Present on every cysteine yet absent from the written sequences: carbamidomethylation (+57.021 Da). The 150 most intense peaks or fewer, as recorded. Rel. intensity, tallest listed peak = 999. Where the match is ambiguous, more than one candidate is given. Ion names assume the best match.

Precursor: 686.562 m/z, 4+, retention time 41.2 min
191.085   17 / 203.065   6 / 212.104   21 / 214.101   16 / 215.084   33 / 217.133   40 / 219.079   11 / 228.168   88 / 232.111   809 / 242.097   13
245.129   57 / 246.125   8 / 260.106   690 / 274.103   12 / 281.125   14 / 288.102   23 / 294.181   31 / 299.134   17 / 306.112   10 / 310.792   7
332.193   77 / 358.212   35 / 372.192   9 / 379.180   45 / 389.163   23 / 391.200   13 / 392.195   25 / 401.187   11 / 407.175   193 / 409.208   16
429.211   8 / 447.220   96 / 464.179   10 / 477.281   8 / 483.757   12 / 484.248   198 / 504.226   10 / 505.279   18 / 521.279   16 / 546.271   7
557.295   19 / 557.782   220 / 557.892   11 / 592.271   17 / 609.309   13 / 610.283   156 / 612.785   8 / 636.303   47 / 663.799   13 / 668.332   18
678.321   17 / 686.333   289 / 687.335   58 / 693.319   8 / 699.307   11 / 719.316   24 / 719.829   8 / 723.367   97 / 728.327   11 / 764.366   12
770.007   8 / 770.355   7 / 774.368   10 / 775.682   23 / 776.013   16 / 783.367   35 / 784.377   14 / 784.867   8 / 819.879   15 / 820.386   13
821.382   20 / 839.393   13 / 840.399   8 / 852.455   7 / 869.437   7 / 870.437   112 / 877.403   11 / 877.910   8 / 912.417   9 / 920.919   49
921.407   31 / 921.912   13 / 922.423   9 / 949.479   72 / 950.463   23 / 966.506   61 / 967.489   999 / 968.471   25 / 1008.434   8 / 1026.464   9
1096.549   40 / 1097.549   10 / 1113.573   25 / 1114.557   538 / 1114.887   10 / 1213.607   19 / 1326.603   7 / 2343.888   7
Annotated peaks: 294.181 [y2+ +FK]; 409.208 [y3+ +D]; 546.271 [y4+ +H]; 774.368 [y6+ +EV]; 1026.464 [y8+ +HD]; 1326.603 [y10+ +NW]; 663.799 [y10++]; 819.879 [y13++ +AIQ]; 877.403 [y14++ +D]; 920.919 [y15++ +S]; 775.682 [y19+++]; 610.283 [y20++++ +I]; 219.079 [b2+ +MS]; 306.112 [b3+ +S]; 391.200 [y3-H2O+]; 379.180 [y6-NH3++]; 719.316 [y11-NH3++]; 912.417 [y15-NH3++]; 288.102 [b3-H2O+]; 401.187 [b4-H2O+]; 699.307 [b7-H2O+]; 191.085 [a2+]; 776.013 [y19+++ 13C]; 820.386 [y13++ 13C]; 877.910 [y14++ 13C]
Proposed peptide: MSSIPNSWSDAIQNWHDEVHDFK
How sure: high, 90%
Also possible: -
Modifications: none
Formula: C121H171N33O39S
Theoretical neutral mass: 2742.2133 Da
Share of listed intensity explained: 9%
Measured neutral mass: 2742.219 Da
Peptide ends: one end was not made by the enzyme

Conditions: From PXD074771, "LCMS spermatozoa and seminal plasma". Sample origin: Equus caballus. The sample: material: seminal plasma. Proteins were cut into peptides with trypsin. Fragmentation was carried out by HCD, with Q Exactive HF as the instrument.